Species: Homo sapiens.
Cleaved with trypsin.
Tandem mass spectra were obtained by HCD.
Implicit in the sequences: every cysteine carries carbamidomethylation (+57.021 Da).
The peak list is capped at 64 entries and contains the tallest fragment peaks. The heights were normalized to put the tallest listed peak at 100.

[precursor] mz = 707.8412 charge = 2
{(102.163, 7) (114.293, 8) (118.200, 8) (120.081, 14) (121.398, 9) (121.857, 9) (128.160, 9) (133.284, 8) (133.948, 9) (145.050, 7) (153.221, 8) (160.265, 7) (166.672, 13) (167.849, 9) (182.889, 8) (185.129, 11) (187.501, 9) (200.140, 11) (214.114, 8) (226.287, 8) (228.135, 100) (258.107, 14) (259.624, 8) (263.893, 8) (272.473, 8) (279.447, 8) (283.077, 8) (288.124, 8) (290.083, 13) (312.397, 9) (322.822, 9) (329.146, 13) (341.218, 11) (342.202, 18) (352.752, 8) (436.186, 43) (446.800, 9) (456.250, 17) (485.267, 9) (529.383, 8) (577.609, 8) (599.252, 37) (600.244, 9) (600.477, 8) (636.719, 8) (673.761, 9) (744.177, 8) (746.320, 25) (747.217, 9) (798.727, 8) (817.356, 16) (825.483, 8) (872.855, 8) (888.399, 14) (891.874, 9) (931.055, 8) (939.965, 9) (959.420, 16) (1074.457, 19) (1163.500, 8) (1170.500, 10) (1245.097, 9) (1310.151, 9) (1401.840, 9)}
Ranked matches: {"(carb)-ALLDAAAFYCEK": 0.99}
PTMs: carbamylation on the N-terminus
Precursor error: +5.6 ppm
Share of listed intensity explained: 50%
Protein match: Formimidoyltransferase-cyclodeaminase (FTCD, O95954)
Protein positions: 277-288
Observed mass: 1413.668 Da
Residues whose order the peaks leave open: A1-L2, C10-K12
Labelled peaks:
* 120.081 = immonium F
* 200.140 = a2
* 228.135 = b2
* 258.107 = int. DAA
* 290.083 = int. CE
* 329.146 = int. DAAA
* 341.218 = b3
* 342.202 = int. LLD
* 436.186 = y3
* 456.250 = b4
* 599.252 = y4
* 746.320 = y5
* 817.356 = y6
* 888.399 = y7
* 959.420 = y8
* 1074.457 = y9
* 1170.500 = y10-NH3